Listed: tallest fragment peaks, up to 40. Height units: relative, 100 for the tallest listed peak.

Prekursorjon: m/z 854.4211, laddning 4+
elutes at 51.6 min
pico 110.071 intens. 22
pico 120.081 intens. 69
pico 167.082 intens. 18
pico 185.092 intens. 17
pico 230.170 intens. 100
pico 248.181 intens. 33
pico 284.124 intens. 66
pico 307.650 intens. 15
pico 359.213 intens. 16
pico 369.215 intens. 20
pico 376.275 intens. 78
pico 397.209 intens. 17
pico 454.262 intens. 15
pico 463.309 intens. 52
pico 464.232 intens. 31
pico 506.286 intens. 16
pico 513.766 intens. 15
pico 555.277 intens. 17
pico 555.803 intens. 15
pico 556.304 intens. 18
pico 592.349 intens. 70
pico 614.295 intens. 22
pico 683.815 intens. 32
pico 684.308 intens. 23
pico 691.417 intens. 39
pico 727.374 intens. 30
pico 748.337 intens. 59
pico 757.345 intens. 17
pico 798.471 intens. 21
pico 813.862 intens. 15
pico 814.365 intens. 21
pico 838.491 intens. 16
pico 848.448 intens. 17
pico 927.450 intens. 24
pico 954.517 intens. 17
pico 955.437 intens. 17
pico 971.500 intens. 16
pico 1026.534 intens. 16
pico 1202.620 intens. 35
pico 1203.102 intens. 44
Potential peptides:
1. [+229.1629]-SHC[+57.0215]IAEVE[-18.0106]NDEMPADLPSLAADFVESK[+229.1629] | 40%
2. [+229.1629]-SHC[+57.0215]IAEVEND[-18.0106]EMPADLPSLAADFVESK[+229.1629] | 40%
3. something else | 20%
The site of the modification is ambiguous.
Fragment assignments for the leading candidate: 110.071 -> imm(H), 120.081 -> imm(F), 167.082 -> internal PS-H2O, 185.092 -> internal PS, 230.170 -> whole tag, 284.124 -> internal PAD, 307.650 -> b3++, 369.215 -> internal PSLA, 376.275 -> y1, 397.209 -> internal PADL, 454.262 -> b2, 463.309 -> y2, 464.232 -> b6++, 513.766 -> b7++, 555.277 -> internal PSLAAD, 592.349 -> y3, 614.295 -> b3, 683.815 -> b10++, 691.417 -> y4, 727.374 -> b4, 748.337 -> b11++, 813.862 -> b12++, 814.365 -> b12++ iso1, 838.491 -> y5, 927.450 -> b6, 1026.534 -> b7

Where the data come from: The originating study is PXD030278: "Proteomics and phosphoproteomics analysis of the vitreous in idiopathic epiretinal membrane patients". Material from Homo sapiens was analysed. Experimental condition: material: vitreous humor. Proteolysis was carried out with trypsin. Tandem mass spectra were obtained on Orbitrap Exploris 480 by means of HCD fragmentation.